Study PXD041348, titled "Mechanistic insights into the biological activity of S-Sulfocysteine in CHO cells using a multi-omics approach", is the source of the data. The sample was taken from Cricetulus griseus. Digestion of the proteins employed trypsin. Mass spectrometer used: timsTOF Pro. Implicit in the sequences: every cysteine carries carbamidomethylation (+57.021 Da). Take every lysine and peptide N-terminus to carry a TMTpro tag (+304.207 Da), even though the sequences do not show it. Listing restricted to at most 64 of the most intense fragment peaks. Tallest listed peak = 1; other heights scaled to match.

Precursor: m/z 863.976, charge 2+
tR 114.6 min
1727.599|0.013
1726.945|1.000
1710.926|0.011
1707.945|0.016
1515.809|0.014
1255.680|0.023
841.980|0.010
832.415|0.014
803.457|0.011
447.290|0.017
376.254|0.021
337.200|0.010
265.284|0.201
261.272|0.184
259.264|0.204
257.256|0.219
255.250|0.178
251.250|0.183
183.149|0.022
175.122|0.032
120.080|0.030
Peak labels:
120.08: imm. F
175.12: y1
376.25: b1
447.29: b2
803.46: b6
1726.95: p
Best hit: AAPSTAPISFGFTR
ID confidence: fairly high, 90%
Mods: only the fixed ones; Share of listed intensity explained: 46%; Precursor neutral mass: 1725.937 Da; Residues whose order the peaks leave open: P3-A6, P7-T13